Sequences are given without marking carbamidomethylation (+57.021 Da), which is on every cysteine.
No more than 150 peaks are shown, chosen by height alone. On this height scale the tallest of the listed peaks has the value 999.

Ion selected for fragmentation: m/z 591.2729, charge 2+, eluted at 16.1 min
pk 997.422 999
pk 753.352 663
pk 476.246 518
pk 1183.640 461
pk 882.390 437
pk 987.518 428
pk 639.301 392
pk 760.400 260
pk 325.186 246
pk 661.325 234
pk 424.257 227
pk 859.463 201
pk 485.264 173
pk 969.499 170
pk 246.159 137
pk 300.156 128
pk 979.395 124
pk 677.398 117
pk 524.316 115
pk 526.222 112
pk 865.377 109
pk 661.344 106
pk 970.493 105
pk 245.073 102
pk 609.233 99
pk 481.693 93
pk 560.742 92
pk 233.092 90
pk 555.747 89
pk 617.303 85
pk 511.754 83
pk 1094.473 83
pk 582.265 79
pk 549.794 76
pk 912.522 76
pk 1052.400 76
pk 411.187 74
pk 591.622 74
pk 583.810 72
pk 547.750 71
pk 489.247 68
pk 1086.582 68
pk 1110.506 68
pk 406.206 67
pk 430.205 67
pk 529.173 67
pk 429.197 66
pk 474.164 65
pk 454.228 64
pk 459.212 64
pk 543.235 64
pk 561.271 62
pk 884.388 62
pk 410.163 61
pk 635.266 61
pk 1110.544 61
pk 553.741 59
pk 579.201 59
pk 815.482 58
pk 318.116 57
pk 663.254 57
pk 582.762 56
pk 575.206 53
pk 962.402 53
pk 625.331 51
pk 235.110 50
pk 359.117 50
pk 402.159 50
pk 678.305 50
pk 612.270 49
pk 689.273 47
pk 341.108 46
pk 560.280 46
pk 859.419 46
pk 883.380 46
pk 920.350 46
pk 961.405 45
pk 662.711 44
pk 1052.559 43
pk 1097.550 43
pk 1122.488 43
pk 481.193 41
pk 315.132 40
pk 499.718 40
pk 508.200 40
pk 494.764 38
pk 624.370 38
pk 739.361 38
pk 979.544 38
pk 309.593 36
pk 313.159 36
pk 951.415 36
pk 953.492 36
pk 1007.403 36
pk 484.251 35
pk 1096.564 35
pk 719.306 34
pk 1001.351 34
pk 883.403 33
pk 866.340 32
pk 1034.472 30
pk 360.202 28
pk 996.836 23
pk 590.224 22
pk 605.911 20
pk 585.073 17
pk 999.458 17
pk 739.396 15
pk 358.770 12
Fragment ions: 246.16 y2, 476.25 y4, 639.30 y5, 753.35 y6, 882.39 y7, 997.42 y8, 1110.51 y9, 555.75 y9++, 300.16 b3, 429.20 b4, 543.24 b5, 459.21 y4-NH3, 865.38 y7-NH3, 411.19 b4-H2O, 526.22 b5-NH3, 689.27 b6-NH3, 582.27 prec-H2O++, 341.11 internal DEN-H2O, 359.12 internal DEN, 508.20 internal ENYT, 582.76 prec-H2O++ isotope
Leading candidate: ALDENYTQ[Deamidated]AR
ID confidence: near certain, 98%
Also possible: none
Modified residues: deamidation on Q8
Theoretical neutral mass: 1180.5360 Da
Share of listed intensity explained: 38%
Bond coverage: 7 of 9
Protein match: Type I secretion outer membrane protein RsaFa (rsaFa, A0A0H3C731)
Protein positions: 58-67
Species: Caulobacter vibrioides
Stretches of unproven order: T7-Q8, A9-R10

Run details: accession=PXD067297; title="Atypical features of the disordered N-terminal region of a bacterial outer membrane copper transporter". This sample is of Caulobacter vibrioides NA1000 origin. Experimental condition: strain: NA1000; medium: PYE. Digestion of the proteins employed trypsin. Instrument used: timsTOF Pro.